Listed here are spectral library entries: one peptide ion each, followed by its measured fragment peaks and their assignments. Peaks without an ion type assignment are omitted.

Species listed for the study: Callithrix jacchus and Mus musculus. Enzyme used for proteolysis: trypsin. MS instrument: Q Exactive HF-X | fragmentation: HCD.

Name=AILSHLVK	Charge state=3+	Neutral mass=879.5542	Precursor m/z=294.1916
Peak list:
583.353=41 [y5]
496.321=16 [y4]
451.265=18 [int ILSH]
437.250=16 [int SHLV]
359.265=22 [y3]
338.182=78 [int LSH]
320.172=16 [int LSH-H2O]
251.149=44 [int HL]
246.181=14 [y2]
225.098=44 [int SH]
223.155=10 [int HL-CO]
201.124=16 [int LS]
185.128=20 [b2]
173.129=23 [int LS-CO]
157.133=263 [a2]
147.113=86 [y1]
130.086=61 [y1-NH3]
129.102=91 [y1-H2O]
110.071=58 [imm. H]
86.097=999 [imm. L/I]
84.081=89 [imm. K-NH3]
72.081=71 [imm. V]
Posterior probability: 99%

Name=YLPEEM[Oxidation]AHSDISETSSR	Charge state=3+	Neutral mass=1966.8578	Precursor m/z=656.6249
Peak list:
1189.542=51 [y11]
1118.496=99 [y10]
981.446=256 [y9]
894.405=99 [y8]
846.357=270 [y15++]
797.832=40 [y14++]
779.383=130 [y7]
666.305=255 [y6]
579.272=110 [y5]
574.218=49 [int PEEM[Oxidation]A]
564.576=151 [y15+++]
450.230=135 [y4]
356.145=89 [int PEE]
349.180=41 [y3]
277.153=148 [b2]
249.159=939 [a2]
227.101=159 [int PE]
217.082=60 [int SE]
211.144=50 [int LP]
201.123=39 [int IS]
199.107=155 [int PE-CO]
175.119=189 [y1]
136.076=999 [imm. Y]
Posterior probability: 99%